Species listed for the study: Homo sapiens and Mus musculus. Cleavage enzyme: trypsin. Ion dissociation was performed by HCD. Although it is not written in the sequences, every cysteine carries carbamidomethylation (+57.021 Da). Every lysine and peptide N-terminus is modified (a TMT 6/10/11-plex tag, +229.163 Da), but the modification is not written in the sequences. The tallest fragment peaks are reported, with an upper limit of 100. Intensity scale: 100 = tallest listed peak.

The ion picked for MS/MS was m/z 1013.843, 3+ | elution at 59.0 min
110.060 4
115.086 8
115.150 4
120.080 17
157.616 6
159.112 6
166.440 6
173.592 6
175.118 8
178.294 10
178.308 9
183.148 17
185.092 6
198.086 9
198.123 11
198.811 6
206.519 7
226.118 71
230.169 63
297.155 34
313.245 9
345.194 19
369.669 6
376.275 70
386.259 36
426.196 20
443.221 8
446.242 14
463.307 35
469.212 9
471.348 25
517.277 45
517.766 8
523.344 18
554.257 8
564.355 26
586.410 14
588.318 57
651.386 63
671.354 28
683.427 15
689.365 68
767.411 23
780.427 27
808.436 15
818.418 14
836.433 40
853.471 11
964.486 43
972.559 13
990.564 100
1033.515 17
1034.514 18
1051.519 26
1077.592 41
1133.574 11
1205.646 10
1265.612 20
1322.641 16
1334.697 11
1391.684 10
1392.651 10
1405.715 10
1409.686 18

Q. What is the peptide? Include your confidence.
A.
#1 DTAATFQSVDGSPQAEQSPLESTSK, probability 99%

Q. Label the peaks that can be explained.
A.
  376.275 y1 +K
  463.307 y2 +S
  564.355 y3 +T
  651.386 y4 +S
  780.427 y5 +E
  990.564 y7 +PL
  1077.592 y8 +S
  1205.646 y9 +Q
  1334.697 y10 +E
  1405.715 y11 +A
  767.411 y12^2 +Q
  345.194 b1 +D
  446.242 b2 +T
  517.277 b3 +A
  588.318 b4 +A
  689.365 b5 +T
  836.433 b6 +F
  964.486 b7 +Q
  1051.519 b8 +S
  1265.612 b10 +VD
  1322.641 b11 +G
  1409.686 b12 +S
  972.559 y7-18
  671.354 b5-18
  818.418 b6-18
  1033.515 b8-18
  1133.574 b9-17
  1392.651 b12-17
  808.436 a6
  185.092 internal SP
  198.123 internal PQ-28
  226.118 internal PQ
  297.155 internal PQA
  426.196 internal PQAE
  554.257 internal PQAEQ
  120.080 immonium F
  230.169 tag ion
  1034.514 b8-18+i